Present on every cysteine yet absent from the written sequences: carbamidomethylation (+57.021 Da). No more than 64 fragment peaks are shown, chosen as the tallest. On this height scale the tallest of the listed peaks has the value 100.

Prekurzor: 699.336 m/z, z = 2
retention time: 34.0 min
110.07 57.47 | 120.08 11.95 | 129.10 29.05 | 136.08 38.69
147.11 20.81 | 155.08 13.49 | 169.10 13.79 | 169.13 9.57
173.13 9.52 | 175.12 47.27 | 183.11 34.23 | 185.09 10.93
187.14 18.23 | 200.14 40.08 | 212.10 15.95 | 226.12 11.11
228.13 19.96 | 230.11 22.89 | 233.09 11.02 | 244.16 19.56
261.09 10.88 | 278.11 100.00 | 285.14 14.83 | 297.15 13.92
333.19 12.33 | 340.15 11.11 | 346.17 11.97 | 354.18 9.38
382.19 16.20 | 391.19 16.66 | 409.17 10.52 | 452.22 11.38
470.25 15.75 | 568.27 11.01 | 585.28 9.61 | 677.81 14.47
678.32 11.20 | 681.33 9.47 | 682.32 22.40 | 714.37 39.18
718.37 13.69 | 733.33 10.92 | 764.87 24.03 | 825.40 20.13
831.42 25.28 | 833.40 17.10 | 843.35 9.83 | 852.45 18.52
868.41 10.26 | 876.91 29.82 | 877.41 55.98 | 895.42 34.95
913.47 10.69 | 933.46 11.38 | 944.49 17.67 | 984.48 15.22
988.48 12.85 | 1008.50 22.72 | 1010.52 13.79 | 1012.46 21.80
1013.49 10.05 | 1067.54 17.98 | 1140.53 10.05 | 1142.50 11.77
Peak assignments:
mz,ion
175.12,y1 +R
452.22,y3 +NY
682.32,y5 +MV
852.45,y7 +GL
1012.46,y8 +C
1140.53,y10 +GA
297.15,b4-H2O
129.10,a2
136.08,immonium Y
Match: GVTGACGLMVNYR, very strong
Molecular formula: C58H96N18O18S2
Calculated mass: 1396.6591 Da
Matched intensity: 17%
Cleavages seen: 6 of 12
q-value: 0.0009
Observed mass: 1396.657 Da

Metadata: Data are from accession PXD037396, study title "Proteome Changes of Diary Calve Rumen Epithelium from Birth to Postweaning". The sample was prepared from Bos taurus. Sample details: strain: Holstein; material: rumen epithelium. The peptides come from proteins digested with trypsin. Peptides were fragmented with HCD and the spectra were recorded on Q Exactive HF.